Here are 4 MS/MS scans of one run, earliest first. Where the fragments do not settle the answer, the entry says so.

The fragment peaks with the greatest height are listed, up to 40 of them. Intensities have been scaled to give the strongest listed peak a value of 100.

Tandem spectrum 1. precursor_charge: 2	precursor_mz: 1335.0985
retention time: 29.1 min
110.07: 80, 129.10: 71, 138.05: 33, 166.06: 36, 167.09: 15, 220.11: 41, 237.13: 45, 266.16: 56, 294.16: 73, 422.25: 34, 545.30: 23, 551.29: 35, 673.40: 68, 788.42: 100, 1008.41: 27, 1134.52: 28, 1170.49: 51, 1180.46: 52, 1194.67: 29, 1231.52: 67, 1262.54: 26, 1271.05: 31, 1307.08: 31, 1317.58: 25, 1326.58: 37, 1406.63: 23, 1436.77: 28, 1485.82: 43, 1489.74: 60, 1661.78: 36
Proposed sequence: VHK[Carbamidomethyl]EC[Carbamidomethyl]C[Carbamidomethyl]HGDLLEC[Carbamidomethyl]ADDRADLAK (confidence 0.20) or [Carbamidomethyl]-VHKEC[Carbamidomethyl]C[Carbamidomethyl]HGDLLEC[Carbamidomethyl]ADDRADLAK (confidence 0.10) or VH[Carbamidomethyl]KEC[Carbamidomethyl]C[Carbamidomethyl]HGDLLEC[Carbamidomethyl]ADDRADLAK (confidence 0.05)
The site of the modification is ambiguous.
Peaks accounted for for the first candidate:
788.42	y7
110.07	imm H
129.10	y1-H2O
673.40	y6
1489.74	y13
1180.46	b9
237.13	b2
1326.58	parent-NH3²⁺
1661.78	y15
551.29	b4
422.25	b3
1134.52	y10
1008.41	b7
1406.63	b11

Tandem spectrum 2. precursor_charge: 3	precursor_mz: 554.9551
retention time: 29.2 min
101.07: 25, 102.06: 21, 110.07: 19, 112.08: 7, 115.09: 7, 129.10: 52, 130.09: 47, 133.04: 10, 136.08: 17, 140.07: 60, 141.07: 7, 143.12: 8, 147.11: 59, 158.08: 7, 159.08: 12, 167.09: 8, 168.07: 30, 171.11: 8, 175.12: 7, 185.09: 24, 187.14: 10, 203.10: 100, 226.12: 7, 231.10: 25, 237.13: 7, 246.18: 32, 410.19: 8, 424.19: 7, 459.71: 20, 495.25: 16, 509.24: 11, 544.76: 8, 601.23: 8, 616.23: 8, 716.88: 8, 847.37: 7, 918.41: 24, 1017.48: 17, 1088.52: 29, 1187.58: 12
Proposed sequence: TEPQTH[Carbamidomethyl]YYAVAVVK (confidence 0.30)
Peaks accounted for:
203.10	a2
147.11	y1
129.10	y1-H2O
130.09	y1-NH3
246.18	y2
101.07	imm Q
231.10	b2
102.06	imm E
110.07	imm H
136.08	imm Y
716.88	y12²⁺
847.37	internal-PQTH[Carbamidomethyl]YY

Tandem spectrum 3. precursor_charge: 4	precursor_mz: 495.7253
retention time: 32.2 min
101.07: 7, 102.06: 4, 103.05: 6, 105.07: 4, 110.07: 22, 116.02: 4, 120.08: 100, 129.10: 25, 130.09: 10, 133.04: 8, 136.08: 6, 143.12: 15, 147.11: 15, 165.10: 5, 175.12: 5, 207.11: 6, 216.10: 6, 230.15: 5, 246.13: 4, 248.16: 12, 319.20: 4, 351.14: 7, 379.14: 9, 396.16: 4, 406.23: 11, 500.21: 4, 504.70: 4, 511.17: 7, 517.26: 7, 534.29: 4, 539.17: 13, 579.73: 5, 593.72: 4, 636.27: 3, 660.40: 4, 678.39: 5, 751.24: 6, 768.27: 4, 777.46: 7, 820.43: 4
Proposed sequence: no confident match

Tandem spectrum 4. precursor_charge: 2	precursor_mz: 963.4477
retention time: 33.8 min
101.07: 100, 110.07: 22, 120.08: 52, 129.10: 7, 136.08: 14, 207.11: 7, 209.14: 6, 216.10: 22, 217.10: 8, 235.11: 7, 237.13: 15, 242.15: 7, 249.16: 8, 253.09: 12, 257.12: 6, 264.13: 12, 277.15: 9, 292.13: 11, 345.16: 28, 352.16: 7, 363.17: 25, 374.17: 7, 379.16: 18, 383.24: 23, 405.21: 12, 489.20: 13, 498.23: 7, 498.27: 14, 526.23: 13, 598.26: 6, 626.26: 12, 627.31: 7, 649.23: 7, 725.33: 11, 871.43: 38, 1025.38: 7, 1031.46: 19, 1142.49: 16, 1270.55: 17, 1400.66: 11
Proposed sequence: FSQYLQQC[Carbamidomethyl]PFEDHVK (confidence 0.99)
Elemental formula: C87H124N22O26S; Calculated monoisotopic mass: 1924.8778 Da; Taxon: Equus caballus
Peaks accounted for:
101.07	imm Q
120.08	imm F
871.43	y7
345.16	b3-H2O
363.17	b3
383.24	y3
110.07	imm H
216.10	internal-SQ
1031.46	y8
379.16	internal-SQY
1270.55	y10-NH3
1142.49	y9-NH3
237.13	internal-HV
136.08	imm Y
498.27	y4
489.20	internal-PFED
526.23	b4
253.09	internal-DH
264.13	internal-QY-CO
626.26	internal-PFEDH
405.21	internal-QYL
1400.66	y11
292.13	internal-QY
725.33	internal-PFEDHV
277.15	internal-YL
217.10	b2-H2O
249.16	internal-YL-CO
352.16	internal-DHV
627.31	y5
242.15	internal-LQ
235.11	b2
207.11	a2
498.23	a4
374.17	internal-PFE
129.10	y1-H2O
257.12	internal-QQ
209.14	internal-HV-CO

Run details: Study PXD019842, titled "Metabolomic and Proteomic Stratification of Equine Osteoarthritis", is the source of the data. Organism(s): Equus caballus. Conditions of this sample: material: synovial fluid; extract: native (no depletion). Protease used: trypsin. Data were collected on Q Exactive.